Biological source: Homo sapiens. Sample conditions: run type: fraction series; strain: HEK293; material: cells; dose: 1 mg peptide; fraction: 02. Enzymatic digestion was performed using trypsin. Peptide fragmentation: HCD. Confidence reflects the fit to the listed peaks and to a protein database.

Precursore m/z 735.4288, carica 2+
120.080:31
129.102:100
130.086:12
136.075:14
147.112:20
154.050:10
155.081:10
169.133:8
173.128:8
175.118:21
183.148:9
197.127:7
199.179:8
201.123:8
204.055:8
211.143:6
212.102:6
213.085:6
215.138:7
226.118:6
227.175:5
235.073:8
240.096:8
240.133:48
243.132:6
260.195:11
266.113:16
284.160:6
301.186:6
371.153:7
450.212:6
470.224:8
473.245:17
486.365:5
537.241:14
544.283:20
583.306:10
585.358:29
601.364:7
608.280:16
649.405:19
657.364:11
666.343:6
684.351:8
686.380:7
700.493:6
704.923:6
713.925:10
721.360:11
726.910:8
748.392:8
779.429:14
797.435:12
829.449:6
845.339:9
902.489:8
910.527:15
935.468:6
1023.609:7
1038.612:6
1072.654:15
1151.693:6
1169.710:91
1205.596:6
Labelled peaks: y1 (147.112) | y2 (260.195) | y4 (486.365) | y6 (700.493) | y10 (1072.654) | y11 (1169.710) | y11++ (585.358) | y12++ (649.405) | y1-H2O (129.102) | y1-NH3 (130.086) | y11-H2O (1151.693) | parent-NH3++ (726.910) | int PGSE (371.153) | int PGSEV (470.224) | int PGSEVL (583.306)
Peptide matches:
1. [Carbamyl]-EKPGSEVLTLLLK, 99%
Molecular formula: C66H116N16O21; Intensity explained: 40%; Bonds covered: 7 of 12; From protein: Telomere-associated protein RIF1 (RIF1, Q5UIP0); Species: Homo sapiens; Measured neutral mass: 1468.843 Da